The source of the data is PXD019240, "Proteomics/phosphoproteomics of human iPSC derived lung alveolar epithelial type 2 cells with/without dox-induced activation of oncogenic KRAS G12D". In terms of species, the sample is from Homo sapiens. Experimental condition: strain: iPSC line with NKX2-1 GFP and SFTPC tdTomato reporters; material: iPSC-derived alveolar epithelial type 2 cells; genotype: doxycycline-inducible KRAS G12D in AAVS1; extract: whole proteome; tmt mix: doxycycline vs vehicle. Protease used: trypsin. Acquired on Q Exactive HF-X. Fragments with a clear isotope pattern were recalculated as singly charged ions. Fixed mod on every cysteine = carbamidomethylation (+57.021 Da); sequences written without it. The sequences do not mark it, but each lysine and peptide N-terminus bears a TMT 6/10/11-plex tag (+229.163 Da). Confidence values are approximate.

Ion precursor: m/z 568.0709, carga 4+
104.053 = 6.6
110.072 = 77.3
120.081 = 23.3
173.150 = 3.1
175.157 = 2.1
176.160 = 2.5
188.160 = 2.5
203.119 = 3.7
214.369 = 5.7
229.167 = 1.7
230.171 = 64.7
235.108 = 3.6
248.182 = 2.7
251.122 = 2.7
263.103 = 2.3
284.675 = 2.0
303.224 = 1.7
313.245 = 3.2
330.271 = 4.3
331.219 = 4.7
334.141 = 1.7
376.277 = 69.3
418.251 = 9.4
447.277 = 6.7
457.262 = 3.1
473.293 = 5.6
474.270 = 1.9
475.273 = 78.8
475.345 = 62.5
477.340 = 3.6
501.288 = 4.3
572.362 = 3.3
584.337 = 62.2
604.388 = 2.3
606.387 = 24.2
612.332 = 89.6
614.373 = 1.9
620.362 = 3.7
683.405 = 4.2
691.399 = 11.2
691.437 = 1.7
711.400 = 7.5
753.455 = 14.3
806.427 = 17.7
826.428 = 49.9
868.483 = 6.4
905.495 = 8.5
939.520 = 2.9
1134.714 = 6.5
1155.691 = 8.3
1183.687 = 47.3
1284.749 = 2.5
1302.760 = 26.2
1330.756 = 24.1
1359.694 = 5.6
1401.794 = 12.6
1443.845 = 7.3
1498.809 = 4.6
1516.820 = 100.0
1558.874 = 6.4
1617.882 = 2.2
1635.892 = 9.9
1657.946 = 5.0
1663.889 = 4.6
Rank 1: TSGHVDKFADFMVK
Assignment confidence: 99%
Other contenders: none in contention
Mods: only the fixed ones; Theoretical neutral mass: 2268.2545 Da; Matched intensity: 91%; Bond coverage: 13 of 13; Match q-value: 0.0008; From protein: Glycine--tRNA ligase (GARS1, P41250); Neutral mass: 2268.254 Da
Assignments: 376.28 [y1], 475.35 [y2], 606.39 [y3], 753.46 [y4], 868.48 [y5], 939.52 [y6], 1443.85 [y8], 1558.87 [y9], 1657.95 [y10], 331.22 [b1], 418.25 [b2], 475.27 [b3], 612.33 [b4], 711.40 [b5], 826.43 [b6], 1183.69 [b7], 1330.76 [b8], 1401.79 [b9], 1516.82 [b10], 1663.89 [b11], 457.26 [b3-H2O], 1498.81 [b10-H2O], 303.22 [a1], 447.28 [a3], 584.34 [a4], 683.41 [a5], 1155.69 [a7], 1302.76 [a8], 1635.89 [a11], 235.11 [DF-CO internal], 263.10 [DF internal], 334.14 [FAD internal], 473.29 [DK internal], 572.36 [VDK internal], 620.36 [DKF internal], 691.40 [DKFA internal], 104.05 [M immonium], 110.07 [H immonium], 120.08 [F immonium], 230.17 [tag ion]